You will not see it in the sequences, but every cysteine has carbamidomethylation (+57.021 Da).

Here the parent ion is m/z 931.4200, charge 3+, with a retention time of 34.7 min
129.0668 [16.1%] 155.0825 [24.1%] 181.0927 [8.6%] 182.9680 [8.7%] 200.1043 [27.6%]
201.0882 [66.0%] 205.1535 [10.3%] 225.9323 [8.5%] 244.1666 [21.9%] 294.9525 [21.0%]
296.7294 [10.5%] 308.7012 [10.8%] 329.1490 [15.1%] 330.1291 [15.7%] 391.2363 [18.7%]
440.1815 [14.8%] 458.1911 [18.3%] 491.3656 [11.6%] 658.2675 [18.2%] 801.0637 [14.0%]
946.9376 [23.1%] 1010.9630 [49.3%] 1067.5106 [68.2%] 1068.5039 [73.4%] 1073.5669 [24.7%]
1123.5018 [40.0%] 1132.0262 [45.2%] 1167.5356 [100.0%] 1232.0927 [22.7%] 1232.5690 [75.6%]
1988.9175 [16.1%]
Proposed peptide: GAAEEAELEDSDDEEKPVKQDDFPK via the M+1 peak 90%
Mods: none
Explained intensity: 62%
Cleavages seen: 10 of 24
Protein: Tuftelin-interacting protein 11 (TFIP11, Q9UBB9)
Location: 88-112
Organism: Homo sapiens
Measured neutral mass: 2791.238 Da (M+1 peak)
Interpreted peaks:
129.0668,b2
200.1043,b3
201.0882,int AE
244.1666,y2
329.1490,b4
330.1291,int AEE
391.2363,y3
440.1815,b5-H2O
458.1911,b5
658.2675,b7
1010.9630,y17++
1067.5106,y18++
1073.5669,y9
1123.5018,y19-NH3++
1132.0262,y19++
1167.5356,y20++

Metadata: Organism: Homo sapiens. Peptides were produced with trypsin as the protease. Fragmented using HCD.